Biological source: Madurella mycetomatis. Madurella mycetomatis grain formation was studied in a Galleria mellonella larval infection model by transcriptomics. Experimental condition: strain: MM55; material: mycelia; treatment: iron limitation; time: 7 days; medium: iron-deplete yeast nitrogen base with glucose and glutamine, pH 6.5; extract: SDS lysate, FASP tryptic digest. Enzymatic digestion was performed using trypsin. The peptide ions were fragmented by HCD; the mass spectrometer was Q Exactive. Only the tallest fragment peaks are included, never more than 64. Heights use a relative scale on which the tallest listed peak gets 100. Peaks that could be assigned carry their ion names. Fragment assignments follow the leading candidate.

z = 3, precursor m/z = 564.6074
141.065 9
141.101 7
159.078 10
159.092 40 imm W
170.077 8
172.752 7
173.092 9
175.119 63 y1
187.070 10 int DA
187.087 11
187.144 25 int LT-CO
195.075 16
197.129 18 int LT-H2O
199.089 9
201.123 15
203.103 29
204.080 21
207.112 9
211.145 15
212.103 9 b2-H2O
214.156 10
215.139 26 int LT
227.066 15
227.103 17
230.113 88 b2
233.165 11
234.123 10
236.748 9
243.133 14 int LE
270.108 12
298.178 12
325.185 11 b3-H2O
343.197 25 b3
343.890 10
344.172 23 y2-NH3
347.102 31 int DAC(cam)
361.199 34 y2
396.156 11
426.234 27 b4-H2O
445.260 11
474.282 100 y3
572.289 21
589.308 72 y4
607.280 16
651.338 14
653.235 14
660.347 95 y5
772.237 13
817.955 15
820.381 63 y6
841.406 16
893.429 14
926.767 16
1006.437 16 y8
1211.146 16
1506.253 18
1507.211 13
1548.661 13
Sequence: TQLTLEDAC(cam)ADLWR
Assignment confidence: firm
Runners-up: nothing close
Mods: carbamidomethylation on C9
Elemental formula: C72H114N20O25S
Theoretical neutral mass: 1690.7985 Da
Cleavages seen: 9 of 13
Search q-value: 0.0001
Source protein: UDP-glucose 4-epimerase (MMYC01_205873, A0A175W562)
Location: 333-346
Organism: Madurella mycetomatis
Observed mass: 1690.800 Da